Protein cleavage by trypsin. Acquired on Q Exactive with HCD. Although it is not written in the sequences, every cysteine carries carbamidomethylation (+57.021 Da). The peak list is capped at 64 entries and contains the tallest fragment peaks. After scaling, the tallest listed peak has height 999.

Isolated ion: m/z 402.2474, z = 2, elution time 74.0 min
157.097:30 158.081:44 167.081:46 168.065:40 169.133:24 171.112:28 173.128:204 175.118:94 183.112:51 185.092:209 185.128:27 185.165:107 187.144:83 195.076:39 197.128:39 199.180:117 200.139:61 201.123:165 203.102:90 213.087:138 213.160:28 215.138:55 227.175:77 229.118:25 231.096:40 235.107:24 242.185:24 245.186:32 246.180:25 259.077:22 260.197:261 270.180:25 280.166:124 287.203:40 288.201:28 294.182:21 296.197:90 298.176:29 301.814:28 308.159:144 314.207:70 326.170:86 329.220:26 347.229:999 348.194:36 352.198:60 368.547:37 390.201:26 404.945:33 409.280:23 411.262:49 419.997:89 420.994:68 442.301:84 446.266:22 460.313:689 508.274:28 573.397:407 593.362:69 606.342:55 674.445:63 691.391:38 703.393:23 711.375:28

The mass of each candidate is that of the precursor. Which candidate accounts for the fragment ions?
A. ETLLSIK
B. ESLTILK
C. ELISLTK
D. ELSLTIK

A, which is ETLLSIK.

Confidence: almost certain, 99%
Fragment ions:
  260.197 y2
  347.229 y3
  460.313 y4
  573.397 y5
  287.203 y5 2+
  674.445 y6
  231.096 b2
  242.185 y2-H2O
  329.220 y3-H2O
  442.301 y4-H2O
  213.087 b2-H2O
  326.170 b3-H2O
  203.102 a2
  173.128 LS-CO internal
  183.112 LS-H2O internal
  187.144 TL-CO internal
  197.128 TL-H2O internal
  199.180 LL-CO internal
  201.123 LS internal
  215.138 TL internal
  227.175 LL internal
  296.197 LLS-H2O internal
  314.207 LLS internal